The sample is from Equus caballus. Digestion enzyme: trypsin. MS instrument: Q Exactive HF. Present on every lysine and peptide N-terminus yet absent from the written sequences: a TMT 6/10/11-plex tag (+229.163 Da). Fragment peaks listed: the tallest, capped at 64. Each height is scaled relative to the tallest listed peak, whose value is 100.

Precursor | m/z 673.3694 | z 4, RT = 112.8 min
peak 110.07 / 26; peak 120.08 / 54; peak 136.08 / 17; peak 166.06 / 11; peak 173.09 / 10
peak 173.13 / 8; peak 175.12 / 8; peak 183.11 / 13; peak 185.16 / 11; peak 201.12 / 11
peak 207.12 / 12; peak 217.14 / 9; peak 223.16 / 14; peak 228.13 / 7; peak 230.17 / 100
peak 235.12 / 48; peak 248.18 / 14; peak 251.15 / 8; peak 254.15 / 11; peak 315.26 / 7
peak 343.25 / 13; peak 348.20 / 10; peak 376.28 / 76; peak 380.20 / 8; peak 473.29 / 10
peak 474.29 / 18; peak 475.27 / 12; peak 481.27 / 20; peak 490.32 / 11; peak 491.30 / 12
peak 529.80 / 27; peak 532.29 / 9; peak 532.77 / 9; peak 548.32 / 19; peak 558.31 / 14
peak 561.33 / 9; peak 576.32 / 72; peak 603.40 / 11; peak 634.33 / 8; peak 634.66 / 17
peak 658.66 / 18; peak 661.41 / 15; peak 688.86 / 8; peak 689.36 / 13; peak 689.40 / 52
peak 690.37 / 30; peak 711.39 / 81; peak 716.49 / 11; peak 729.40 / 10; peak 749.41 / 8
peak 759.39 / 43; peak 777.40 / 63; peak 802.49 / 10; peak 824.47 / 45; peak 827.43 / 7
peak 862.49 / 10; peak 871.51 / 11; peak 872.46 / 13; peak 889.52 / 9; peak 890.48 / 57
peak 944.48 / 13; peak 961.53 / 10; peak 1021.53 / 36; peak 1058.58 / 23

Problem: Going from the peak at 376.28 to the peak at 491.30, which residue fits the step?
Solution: The separation is 115.02, consistent with aspartate (D) at residue mass 115.03.

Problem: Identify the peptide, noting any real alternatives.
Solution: LMSESLMLVTALNPHIGYDK, probability 0.99

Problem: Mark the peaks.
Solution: 110.07 [H immonium], 136.08 [Y immonium], 173.09 [TA internal], 173.13 [SL-CO internal], 183.11 [SL-H2O internal], 201.12 [SL internal], 207.12 [PH-CO internal], 223.16 [HI-CO internal], 228.13 [LN internal], 230.17 [intact tag], 235.12 [PH internal], 251.15 [HI internal], 315.26 [a1], 343.25 [b1], 348.20 [PHI internal], 376.28 [y1], 473.29 [y2-H2O], 474.29 [b2], 481.27 [y6^2], 491.30 [y2], 529.80 [y7^2], 561.33 [b3], 690.37 [b4], 711.39 [y4], 729.40 [y11^2], 749.41 [a5], 759.39 [b5-H2O], 777.40 [b5], 824.47 [y5], 862.49 [a6], 890.48 [b6], 961.53 [y6], 1021.53 [b7], 1058.58 [y7]